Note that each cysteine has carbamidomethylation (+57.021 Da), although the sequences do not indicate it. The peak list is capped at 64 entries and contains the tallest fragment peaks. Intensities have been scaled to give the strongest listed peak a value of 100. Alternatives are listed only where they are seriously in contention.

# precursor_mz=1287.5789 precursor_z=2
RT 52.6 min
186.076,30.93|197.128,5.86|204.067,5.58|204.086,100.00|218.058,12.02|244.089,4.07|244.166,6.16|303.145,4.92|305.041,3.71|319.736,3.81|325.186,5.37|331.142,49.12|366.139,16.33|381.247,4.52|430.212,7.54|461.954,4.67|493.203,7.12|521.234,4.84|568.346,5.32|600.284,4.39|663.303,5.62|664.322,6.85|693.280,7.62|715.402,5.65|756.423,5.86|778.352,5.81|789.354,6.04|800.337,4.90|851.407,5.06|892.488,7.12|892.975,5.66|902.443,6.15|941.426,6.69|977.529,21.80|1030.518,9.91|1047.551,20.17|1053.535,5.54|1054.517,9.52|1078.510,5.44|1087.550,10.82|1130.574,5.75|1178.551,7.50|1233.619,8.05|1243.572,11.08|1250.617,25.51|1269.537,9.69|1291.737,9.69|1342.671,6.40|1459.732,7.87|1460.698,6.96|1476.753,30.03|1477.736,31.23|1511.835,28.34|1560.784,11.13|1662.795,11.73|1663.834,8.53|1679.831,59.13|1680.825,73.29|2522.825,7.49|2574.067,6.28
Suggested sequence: CGLVPVLAENYN(HexNAc3Hex3)K picked at isotope +2
Est. probability: 0.90
Close rivals: n/a
Mods: an N-glycan of composition HexNAc3Hex3 on N12 | Calculated monoisotopic mass: 2571.1408 Da | Organism: Homo sapiens | Observed mass: 2573.143 Da (M+2 peak) | Order not shown by the fragments: C1-G2, P5-N10, Y11-K13
Annotation:
186.076,30.93 <ox HexNAc-H2O>|197.128,5.86 <int. VP>|204.067,5.58 <none>|204.086,100.00 <ox HexNAc>|218.058,12.02 <b2>|244.089,4.07 <none>|244.166,6.16 <none>|303.145,4.92 <a3>|305.041,3.71 <none>|319.736,3.81 <none>|325.186,5.37 <none>|331.142,49.12 <b3>|366.139,16.33 <ox HexHexNAc>|381.247,4.52 <int. PVLA>|430.212,7.54 <b4>|461.954,4.67 <none>|493.203,7.12 <none>|521.234,4.84 <y4-NH3>|568.346,5.32 <none>|600.284,4.39 <none>|663.303,5.62 <none>|664.322,6.85 <none>|693.280,7.62 <none>|715.402,5.65 <none>|756.423,5.86 <none>|778.352,5.81 <none>|789.354,6.04 <none>|800.337,4.90 <none>|851.407,5.06 <none>|892.488,7.12 <none>|892.975,5.66 <none>|902.443,6.15 <none>|941.426,6.69 <none>|977.529,21.80 <none>|1030.518,9.91 <y9-NH3>|1047.551,20.17 <y9>|1053.535,5.54 <b10>|1054.517,9.52 <none>|1078.510,5.44 <none>|1087.550,10.82 <none>|1130.574,5.75 <none>|1178.551,7.50 <none>|1233.619,8.05 <none>|1243.572,11.08 <none>|1250.617,25.51 <none>|1269.537,9.69 <none>|1291.737,9.69 <none>|1342.671,6.40 <none>|1459.732,7.87 <none>|1460.698,6.96 <none>|1476.753,30.03 <Y0>|1477.736,31.23 <none>|1511.835,28.34 <none>|1560.784,11.13 <none>|1662.795,11.73 <none>|1663.834,8.53 <none>|1679.831,59.13 <Y1>|1680.825,73.29 <Y1 isotope>|2522.825,7.49 <none>|2574.067,6.28 <none>

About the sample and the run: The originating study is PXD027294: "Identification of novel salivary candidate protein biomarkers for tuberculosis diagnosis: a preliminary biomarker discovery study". The biological material was derived from Homo sapiens. The sample: material: saliva. Protein digestion was performed with trypsin. Spectra were acquired by HCD fragmentation; the instrument was Q Exactive.